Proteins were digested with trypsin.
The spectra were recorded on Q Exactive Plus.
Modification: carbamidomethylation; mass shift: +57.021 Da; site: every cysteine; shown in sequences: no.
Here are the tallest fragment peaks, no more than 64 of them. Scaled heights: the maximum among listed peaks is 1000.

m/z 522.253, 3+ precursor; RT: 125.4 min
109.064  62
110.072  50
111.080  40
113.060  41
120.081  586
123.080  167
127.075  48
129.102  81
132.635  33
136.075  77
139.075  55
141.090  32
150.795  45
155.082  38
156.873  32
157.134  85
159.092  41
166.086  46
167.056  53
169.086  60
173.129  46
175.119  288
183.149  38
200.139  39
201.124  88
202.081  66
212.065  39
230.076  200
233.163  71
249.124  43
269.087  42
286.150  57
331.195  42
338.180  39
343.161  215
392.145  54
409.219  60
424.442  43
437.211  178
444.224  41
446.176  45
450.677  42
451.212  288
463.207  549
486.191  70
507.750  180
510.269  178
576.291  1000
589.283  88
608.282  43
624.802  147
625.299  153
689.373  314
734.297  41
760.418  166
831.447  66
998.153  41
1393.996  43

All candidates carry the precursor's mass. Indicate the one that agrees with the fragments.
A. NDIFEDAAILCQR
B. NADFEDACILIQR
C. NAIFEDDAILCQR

Answer A: NDIFEDAAILCQR. b and y ions that find a matching peak: 9 for A, 1 for B and 5 for C.

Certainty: almost certain, 99%
Fragment ions: 120.081 imm F, 175.119 y1, 202.081 a2, 212.065 b2-H2O, 230.076 b2, 286.150 y2-NH3, 343.161 b3, 392.145 internal FED, 446.176 y3-NH3, 463.207 y3, 576.291 y4, 689.373 y5, 734.297 b6, 760.418 y6, 831.447 y7